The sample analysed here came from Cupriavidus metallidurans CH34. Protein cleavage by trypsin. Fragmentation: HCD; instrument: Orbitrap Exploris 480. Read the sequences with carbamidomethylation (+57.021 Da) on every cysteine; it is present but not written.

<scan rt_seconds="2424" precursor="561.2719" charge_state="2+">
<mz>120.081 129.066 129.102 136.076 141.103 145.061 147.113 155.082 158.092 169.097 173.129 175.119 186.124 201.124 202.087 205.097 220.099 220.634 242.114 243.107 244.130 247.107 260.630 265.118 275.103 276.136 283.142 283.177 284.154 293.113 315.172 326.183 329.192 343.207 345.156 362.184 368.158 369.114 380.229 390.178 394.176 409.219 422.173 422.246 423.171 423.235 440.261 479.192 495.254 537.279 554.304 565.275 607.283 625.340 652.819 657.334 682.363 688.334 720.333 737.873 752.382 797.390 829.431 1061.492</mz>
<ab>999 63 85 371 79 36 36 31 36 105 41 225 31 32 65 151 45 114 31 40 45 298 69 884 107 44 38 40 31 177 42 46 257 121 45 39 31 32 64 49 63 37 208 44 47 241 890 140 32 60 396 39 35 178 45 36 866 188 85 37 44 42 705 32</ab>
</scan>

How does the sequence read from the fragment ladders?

The precursor's neutral mass is 1120.529 Da, given m/z 561.2719 and charge 2+.

Start at 19.018 (water plus a proton) and follow the y series from the C-terminus:
y1 175.119: +156.101 = R
y3 343.207: +168.088 = a gap (could be A + P, in either order)
y4 440.261: +97.054 = P
y5 554.304: +114.043 = N
y6 625.340: +71.036 = A
y7 682.363: +57.023 = G
y8 829.431: +147.068 = F
Beyond the last y ion, up to the whole peptide (MH+): 292.11 = a gap (could be E + Y, in either order)

What the steps support is [292.11]FGANP[168.088]R; they leave the rest open.

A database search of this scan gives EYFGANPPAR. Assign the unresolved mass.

EY weighs 292.106, for the gap of 292.11.
PA weighs 168.090, for the gap of 168.088.
Calculated mass 1120.530 Da; observed 1120.529 Da.

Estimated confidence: 99%
Fragment assignments: 175.119 y_1 +R | 343.207 y_3 +PA | 440.261 y_4 +P | 554.304 y_5 +N | 625.340 y_6 +A | 682.363 y_7 +G | 829.431 y_8 +F | 293.113 b_2 +EY | 158.092 y_1-NH3 | 326.183 y_3-NH3 | 423.235 y_4-NH3 | 537.279 y_5-NH3 | 275.103 b_2-H2O | 422.173 b_3-H2O | 479.192 b_4-H2O | 265.118 a_2 | 129.066 GA internal | 141.103 PA-CO internal | 169.097 PA internal | 205.097 FG internal | 243.107 GAN internal | 276.136 FGA internal | 283.142 ANP internal | 368.158 YFG internal | 390.178 FGAN internal | 120.081 imm. F | 136.076 imm. Y